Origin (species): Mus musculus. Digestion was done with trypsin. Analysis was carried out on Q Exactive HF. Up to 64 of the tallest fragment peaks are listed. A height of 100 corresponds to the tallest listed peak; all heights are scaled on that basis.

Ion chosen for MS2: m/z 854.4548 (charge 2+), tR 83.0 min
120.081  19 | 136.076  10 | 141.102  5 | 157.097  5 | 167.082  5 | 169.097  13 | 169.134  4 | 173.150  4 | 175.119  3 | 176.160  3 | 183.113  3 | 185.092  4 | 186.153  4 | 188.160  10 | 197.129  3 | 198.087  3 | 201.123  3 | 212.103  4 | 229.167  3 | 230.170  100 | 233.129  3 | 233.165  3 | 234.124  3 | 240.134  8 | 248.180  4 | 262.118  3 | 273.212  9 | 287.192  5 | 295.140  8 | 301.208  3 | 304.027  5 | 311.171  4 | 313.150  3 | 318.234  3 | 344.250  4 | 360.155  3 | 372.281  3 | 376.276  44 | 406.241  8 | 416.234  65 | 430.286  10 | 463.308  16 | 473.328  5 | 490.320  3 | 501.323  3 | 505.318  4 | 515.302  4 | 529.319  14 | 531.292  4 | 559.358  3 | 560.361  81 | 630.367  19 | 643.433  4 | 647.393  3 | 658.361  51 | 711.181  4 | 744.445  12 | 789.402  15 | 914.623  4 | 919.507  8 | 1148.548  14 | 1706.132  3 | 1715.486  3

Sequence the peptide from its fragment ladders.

The precursor ion at m/z 854.4548 carries charge 2+, so its neutral mass is 1706.895 Da.

y series, C-terminal residue first, counted from water plus a proton (19.018):
y1 376.276: +357.258 = K(+229.16)
y2 463.308: +87.032 = S
y3 560.361: +97.053 = P
y? 919.507: +359.146 = a gap that this step does not resolve
MH+ minus the last y ion: 788.40 = a gap that this step does not resolve

b ladder, read from the N-terminal end, beginning with a proton (1.007):
b1 301.208: +300.201 = A with the terminal +229.16
b2 416.234: +115.026 = D
b3 529.319: +113.085 = L/I
b4 658.361: +129.042 = E
b5 789.402: +131.041 = M
b? 1148.548: +359.146 = a gap that this step does not resolve
Remainder from the last b ion to MH+ minus water: 541.34 = a gap that this step does not resolve

These steps get as far as (+229.16)-ADLEM(359.146 Da)PSK(+229.16), leaving the gaps open. L stands for leucine or isoleucine, which have the same mass.

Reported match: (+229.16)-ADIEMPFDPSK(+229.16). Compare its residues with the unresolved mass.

359.146 = PFD (calculated 359.148)
The peptide's calculated mass is 1706.896 Da.

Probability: 99%
Identified fragments:
120.081  F immonium
157.097  int PS-CO
167.082  int PS-H2O
185.092  int PS
230.170  tag ion
273.212  a1
301.208  b1
360.155  int PFD
376.276  y1
416.234  b2
463.308  y2
501.323  a3
529.319  b3
560.361  y3
630.367  a4
658.361  b4
789.402  b5
919.507  y6
1148.548  b8